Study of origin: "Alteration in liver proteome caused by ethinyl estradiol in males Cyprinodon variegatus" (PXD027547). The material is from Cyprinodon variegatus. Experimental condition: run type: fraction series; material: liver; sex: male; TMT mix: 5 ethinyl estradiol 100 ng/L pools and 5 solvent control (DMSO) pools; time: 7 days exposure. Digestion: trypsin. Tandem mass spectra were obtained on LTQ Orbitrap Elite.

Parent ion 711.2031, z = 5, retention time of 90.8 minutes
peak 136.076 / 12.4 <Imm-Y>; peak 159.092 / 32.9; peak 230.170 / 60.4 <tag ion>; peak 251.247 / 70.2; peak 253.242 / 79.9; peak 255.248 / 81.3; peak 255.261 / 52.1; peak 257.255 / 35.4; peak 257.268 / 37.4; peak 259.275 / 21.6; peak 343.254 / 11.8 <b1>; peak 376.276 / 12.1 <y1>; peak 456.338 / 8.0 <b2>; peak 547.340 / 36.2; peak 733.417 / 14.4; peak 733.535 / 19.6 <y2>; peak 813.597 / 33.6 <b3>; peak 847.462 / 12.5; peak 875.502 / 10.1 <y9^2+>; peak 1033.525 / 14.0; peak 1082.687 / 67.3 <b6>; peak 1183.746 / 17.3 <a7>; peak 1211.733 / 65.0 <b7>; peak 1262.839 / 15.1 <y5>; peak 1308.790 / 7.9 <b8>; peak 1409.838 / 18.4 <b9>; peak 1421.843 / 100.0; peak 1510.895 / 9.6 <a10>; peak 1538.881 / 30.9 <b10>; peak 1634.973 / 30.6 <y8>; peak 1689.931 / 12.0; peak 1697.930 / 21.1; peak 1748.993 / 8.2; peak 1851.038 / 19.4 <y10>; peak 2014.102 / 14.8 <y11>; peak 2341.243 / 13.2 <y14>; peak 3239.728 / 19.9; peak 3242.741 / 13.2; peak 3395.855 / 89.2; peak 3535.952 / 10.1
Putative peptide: [+229.1629]-LLK[+229.1629]PGDEPTEYTDNEEGK[+229.1629]DK[+229.1629]K[+229.1629] [confident, 99%]
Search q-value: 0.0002
Measured neutral mass: 3550.979 Da